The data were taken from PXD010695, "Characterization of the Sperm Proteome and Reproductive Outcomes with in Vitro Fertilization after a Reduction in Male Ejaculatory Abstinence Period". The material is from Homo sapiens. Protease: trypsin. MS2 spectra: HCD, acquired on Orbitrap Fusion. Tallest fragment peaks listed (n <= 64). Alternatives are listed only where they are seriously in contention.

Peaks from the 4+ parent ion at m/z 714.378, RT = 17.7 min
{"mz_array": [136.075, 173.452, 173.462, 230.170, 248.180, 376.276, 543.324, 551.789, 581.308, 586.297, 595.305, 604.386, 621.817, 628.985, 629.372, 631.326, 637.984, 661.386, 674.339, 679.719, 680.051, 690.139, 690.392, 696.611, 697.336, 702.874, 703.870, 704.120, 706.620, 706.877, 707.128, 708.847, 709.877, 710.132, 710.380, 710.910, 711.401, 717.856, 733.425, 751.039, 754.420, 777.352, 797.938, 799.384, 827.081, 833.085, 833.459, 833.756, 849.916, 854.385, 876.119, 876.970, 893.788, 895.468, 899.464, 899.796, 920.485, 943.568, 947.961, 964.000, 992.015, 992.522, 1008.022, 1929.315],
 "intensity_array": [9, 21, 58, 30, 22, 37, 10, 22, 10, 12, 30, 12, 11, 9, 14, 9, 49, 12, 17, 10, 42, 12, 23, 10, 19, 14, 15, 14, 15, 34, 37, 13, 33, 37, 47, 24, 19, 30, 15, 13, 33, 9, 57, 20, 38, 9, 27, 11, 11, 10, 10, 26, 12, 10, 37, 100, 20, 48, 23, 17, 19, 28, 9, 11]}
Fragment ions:
376.28: y1
604.39: y3
733.43: y4
943.57: y6
629.37: y9 2+
710.91: y10 2+
754.42: y11 2+
797.94: y12 2+
833.46: y13 2+
876.97: y14 2+
920.49: y15 2+
964.00: y16 2+
551.79: b9 2+
595.31: b10 2+
674.34: b12 2+
717.86: b13 2+
799.38: b14 2+
849.92: b15 2+
637.98: b17 3+
751.04: b20 3+
827.08: b22 3+
586.30: b10-H2O 2+
621.82: b11-H2O 2+
708.85: b13-H2O 2+
947.96: b17-NH3 2+
709.88: parent-H2O 4+
136.08: imm. Y
230.17: tag ion
710.13: parent-H2O 4+ M+1
710.38: parent-H2O 4+ M+2
Candidate: [+229.1629]-RPPSSSSSSSASSYTGRPIELDK[+229.1629], 0.99
PTMs: a TMT 6/10/11-plex tag on the N-terminus and a TMT 6/10/11-plex tag on K23 | Formula: C115[13C]8H202N32[15N]2O43 | Calculated mass: 2853.4874 Da | Matched intensity: 53% | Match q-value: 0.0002 | Protein match: Serine/threonine-protein kinase D2 (PRKD2, Q9BZL6) | Taxon: Homo sapiens | Measured neutral mass: 2853.483 Da